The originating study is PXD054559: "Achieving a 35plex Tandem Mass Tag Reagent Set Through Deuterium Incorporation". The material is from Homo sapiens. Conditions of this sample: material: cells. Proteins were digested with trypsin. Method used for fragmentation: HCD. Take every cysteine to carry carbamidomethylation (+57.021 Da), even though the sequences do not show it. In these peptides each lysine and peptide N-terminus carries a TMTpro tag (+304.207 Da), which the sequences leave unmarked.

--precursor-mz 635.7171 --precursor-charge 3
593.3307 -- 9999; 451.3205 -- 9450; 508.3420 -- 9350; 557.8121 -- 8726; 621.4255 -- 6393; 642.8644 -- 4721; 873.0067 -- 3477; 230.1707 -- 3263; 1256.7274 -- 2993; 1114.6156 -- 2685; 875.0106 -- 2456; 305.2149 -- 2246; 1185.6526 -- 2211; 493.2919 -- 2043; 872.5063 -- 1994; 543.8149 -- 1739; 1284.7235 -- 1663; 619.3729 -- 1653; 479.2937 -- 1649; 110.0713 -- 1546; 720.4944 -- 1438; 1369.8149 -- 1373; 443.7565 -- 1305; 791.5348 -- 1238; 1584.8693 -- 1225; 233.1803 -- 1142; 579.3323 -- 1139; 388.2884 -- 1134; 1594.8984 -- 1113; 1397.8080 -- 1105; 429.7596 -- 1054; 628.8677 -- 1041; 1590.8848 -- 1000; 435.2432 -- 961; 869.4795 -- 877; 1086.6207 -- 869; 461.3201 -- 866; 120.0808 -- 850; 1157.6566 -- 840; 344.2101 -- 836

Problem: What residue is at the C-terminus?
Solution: K = lysine.

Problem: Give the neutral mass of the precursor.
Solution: (m/z − 1.00728) × 3 = 1904.129 Da.

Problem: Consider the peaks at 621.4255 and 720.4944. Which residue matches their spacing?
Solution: gap=99.0689; residue=valine (V); residue mass=99.0684

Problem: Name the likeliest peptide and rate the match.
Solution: RPEQAVEAVLGK [99%]

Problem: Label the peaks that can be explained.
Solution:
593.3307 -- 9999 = b8^2+; 451.3205 -- 9450 = y1; 508.3420 -- 9350 = y2; 557.8121 -- 8726 = b7^2+; 621.4255 -- 6393 = y3; 642.8644 -- 4721 = b9^2+; 873.0067 -- 3477 = n/a; 230.1707 -- 3263 = n/a; 1256.7274 -- 2993 = a9; 1114.6156 -- 2685 = b7; 875.0106 -- 2456 = n/a; 305.2149 -- 2246 = tag ion; 1185.6526 -- 2211 = b8; 493.2919 -- 2043 = b6^2+; 872.5063 -- 1994 = n/a; 543.8149 -- 1739 = n/a; 1284.7235 -- 1663 = b9; 619.3729 -- 1653 = n/a; 479.2937 -- 1649 = n/a; 110.0713 -- 1546 = n/a; 720.4944 -- 1438 = y4; 1369.8149 -- 1373 = a10; 443.7565 -- 1305 = b5^2+; 791.5348 -- 1238 = y5; 1584.8693 -- 1225 = n/a; 233.1803 -- 1142 = n/a; 579.3323 -- 1139 = n/a; 388.2884 -- 1134 = n/a; 1594.8984 -- 1113 = n/a; 1397.8080 -- 1105 = b10; 429.7596 -- 1054 = n/a; 628.8677 -- 1041 = n/a; 1590.8848 -- 1000 = n/a; 435.2432 -- 961 = b5-NH3^2+; 869.4795 -- 877 = b5-NH3; 1086.6207 -- 869 = a7; 461.3201 -- 866 = b1; 120.0808 -- 850 = n/a; 1157.6566 -- 840 = a8; 344.2101 -- 836 = b3^2+

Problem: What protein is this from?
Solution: Lethal(2) giant larvae protein homolog 1 (LLGL1, Q15334), residues 769 to 780.

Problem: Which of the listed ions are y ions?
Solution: y1, y2, y3, y4 and y5.